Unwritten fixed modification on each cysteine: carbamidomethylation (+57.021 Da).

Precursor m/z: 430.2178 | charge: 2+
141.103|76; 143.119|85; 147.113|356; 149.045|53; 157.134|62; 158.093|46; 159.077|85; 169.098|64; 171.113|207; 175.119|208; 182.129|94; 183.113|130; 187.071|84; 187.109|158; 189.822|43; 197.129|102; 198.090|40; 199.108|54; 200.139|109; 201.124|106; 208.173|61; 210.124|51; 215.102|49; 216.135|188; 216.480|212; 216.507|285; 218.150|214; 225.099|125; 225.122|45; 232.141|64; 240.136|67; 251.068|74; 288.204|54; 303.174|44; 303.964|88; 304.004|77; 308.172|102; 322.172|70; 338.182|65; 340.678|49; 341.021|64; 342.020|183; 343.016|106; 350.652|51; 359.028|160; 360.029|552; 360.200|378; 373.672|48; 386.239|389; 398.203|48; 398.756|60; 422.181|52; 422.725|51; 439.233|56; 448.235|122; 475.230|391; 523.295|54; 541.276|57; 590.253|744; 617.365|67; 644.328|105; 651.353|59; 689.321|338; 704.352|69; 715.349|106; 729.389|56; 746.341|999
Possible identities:
- LGVDDQGR: very high, 99%
Chemical formula: C34H58N12O14
Precursor mass error: +1.7 ppm
Explained intensity: 37%
Species: Bos taurus
Precursor neutral mass: 858.421 Da
Order not shown by the fragments: none
Explained peaks: [(175.119, "y1"), (232.141, "y2"), (360.200, "y3"), (475.230, "y4"), (590.253, "y5"), (689.321, "y6"), (746.341, "y7"), (373.672, "y7(2+)"), (171.113, "b2"), (158.093, "y1-NH3"), (143.119, "a2")]

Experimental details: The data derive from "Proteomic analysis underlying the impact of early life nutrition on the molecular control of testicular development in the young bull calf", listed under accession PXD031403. The sample under study is from Bos taurus. Sample conditions: material: testes parenchyma. The enzyme used for digestion was trypsin. Mass spectrometer Q Exactive, fragmentation HCD.